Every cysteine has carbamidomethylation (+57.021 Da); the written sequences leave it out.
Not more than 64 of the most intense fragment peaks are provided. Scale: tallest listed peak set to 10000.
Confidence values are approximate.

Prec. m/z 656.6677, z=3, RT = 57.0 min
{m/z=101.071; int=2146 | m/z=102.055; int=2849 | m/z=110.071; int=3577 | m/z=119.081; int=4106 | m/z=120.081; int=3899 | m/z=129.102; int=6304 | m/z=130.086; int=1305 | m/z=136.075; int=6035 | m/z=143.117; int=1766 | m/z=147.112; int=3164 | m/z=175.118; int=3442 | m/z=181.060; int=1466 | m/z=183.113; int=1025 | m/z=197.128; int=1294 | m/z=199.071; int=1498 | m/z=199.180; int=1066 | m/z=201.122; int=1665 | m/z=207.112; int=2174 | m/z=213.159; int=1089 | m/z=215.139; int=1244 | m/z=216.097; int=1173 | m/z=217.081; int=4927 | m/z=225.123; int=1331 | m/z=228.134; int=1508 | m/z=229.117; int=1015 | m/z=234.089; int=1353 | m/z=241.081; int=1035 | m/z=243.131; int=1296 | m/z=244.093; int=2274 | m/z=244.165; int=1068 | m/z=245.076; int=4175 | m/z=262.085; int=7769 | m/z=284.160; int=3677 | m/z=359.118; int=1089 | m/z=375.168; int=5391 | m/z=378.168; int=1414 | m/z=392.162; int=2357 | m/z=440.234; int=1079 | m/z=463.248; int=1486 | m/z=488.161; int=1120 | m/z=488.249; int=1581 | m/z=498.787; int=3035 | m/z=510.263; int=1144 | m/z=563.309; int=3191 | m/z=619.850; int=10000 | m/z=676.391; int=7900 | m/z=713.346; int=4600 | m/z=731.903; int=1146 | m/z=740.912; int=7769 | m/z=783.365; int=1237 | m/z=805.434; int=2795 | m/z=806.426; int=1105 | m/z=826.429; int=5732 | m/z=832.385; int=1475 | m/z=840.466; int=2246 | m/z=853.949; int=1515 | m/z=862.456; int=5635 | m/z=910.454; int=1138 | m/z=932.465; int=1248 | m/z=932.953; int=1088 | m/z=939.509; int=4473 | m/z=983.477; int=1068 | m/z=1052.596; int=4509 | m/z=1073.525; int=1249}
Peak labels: 175.118 y1 +R; 840.466 y8; 498.787 y9^2 +R; 563.309 y10^2 +E; 619.850 y11^2 +L; 676.391 y12^2 +I; 740.912 y13^2 +E; 805.434 y14^2 +E; 862.456 y15^2 +N; 245.076 b2 +N(+0.98)E; 359.118 b3 +N; 488.161 b4 +E; 731.903 y13-H2O^2; 853.949 y15-NH3^2; 217.081 a2; 101.071 imm Q; 102.055 imm E
Best match: N(+0.98)ENEEILERPAQLANAR [95%]
Theoretical neutral mass: 1966.9708 Da | Matched intensity: 37% | Protein match: LIM domain and actin-binding protein 1 (LIMA1, Q9UHB6) | Stretches of unproven order: N1-E2, P10-A16

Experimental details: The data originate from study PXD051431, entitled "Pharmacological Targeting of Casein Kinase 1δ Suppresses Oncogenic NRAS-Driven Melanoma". The sample was prepared from Homo sapiens. Sample conditions: material: cells; treatment: bait: FLAG-S-USP46; extract: tandem affinity purification (anti-FLAG then S-protein). For digestion, trypsin was used. How were the spectra acquired? On Q Exactive, using HCD.